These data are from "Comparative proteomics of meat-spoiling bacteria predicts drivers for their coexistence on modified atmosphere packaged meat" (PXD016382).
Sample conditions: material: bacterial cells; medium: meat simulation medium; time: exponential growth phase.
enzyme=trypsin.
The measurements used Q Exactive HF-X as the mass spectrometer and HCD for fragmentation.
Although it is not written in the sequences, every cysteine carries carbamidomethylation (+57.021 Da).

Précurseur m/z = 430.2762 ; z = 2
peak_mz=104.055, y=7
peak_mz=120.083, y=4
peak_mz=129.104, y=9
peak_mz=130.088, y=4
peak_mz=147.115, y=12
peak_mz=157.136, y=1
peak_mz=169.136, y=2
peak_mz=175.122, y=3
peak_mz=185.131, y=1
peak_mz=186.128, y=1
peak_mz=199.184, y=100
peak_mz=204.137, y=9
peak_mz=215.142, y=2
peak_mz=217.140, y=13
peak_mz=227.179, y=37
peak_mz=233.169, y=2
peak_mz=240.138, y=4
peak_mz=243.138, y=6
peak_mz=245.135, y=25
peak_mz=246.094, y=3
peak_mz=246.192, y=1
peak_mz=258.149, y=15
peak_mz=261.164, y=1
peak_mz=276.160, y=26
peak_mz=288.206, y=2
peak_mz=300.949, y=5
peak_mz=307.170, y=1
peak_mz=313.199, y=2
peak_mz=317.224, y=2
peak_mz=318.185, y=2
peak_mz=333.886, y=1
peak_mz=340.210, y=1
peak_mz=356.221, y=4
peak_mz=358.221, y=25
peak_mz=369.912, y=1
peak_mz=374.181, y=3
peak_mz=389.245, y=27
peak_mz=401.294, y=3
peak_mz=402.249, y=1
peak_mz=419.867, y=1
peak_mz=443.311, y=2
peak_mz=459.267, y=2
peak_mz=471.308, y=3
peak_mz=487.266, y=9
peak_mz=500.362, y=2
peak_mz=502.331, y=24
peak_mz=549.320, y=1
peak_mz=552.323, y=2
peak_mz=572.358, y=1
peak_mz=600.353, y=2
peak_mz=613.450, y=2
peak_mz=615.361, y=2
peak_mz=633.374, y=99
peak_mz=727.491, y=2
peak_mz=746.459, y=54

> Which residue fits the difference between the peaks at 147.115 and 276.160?
Between the peaks lies a gap of 129.045, matching glutamate (E), for which the residue mass is 129.043.

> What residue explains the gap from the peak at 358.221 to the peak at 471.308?
Gap 113.087: leucine or isoleucine (L/I), residue mass 113.084.

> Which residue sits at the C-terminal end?
K, lysine.

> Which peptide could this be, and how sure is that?
ILMLLEK
Confidence: very strong

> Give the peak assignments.
104.055 → imm. M
129.104 → y1-H2O
130.088 → y1-NH3
147.115 → y1
199.184 → a2
215.142 → internal LE-CO
217.140 → internal LM-CO
227.179 → b2
243.138 → internal LE
245.135 → internal LM
258.149 → y2-H2O
276.160 → y2
340.210 → b3-H2O
356.221 → internal LLE
358.221 → b3
389.245 → y3
443.311 → a4
471.308 → b4
487.266 → internal MLLE
502.331 → y4
615.361 → y5-H2O
633.374 → y5
746.459 → y6
Probably mixed in: MNLVILR/2 at m/z 429.77, with y1 175.122, b2 246.094, y2 288.206, y3 401.294, y4 500.362, y5 613.450, y6 727.491